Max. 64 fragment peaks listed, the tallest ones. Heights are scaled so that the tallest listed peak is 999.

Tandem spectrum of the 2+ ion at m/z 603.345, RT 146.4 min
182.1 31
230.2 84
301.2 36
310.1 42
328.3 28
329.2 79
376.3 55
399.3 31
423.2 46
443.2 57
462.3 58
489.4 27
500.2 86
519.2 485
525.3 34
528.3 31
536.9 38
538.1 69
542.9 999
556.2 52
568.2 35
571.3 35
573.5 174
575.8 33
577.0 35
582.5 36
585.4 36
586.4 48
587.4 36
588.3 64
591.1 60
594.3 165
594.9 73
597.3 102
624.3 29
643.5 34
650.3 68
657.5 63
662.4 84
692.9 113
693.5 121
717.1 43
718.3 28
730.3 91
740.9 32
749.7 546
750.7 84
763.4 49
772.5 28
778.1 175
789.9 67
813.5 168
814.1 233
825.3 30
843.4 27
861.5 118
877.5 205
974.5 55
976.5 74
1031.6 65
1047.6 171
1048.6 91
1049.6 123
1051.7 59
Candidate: (+229.16)-VNISSMLGR [0.99]
PTMs: a TMT 6/10/11-plex tag on the N-terminus
Chemical formula: C48[13C]4H93N14[15N]O15S
Backbone bonds with an ion: 8 of 8
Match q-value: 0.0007
From protein: D-beta-hydroxybutyrate dehydrogenase, mitochondrial (Bdh1, P29147)
Residues: 191-199
Protein's organism: Rattus norvegicus
Precursor neutral mass: 1204.675 Da
Stretches of unproven order: none
Explained peaks:
301.2 → a1
329.2 → b1
443.2 → b2
528.3 → a3
594.3 → prec-H2O²⁺
643.5 → b4
650.3 → y6
730.3 → b5
763.4 → y7
843.4 → b6-H2O
861.5 → b6
877.5 → y8
974.5 → b7
1031.6 → b8

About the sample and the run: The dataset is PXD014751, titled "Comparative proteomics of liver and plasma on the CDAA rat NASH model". Species of origin: Rattus norvegicus. Sample conditions: strain: Han Wistar (RjHan:WI); time: 12 weeks on diet; diet: CDAA and CSAA animals mixed in one TMT plex. Enzyme: trypsin. Spectra from Orbitrap Fusion Lumos, fragmentation method CID. The fragment scans are low resolution (about ±0.5 m/z).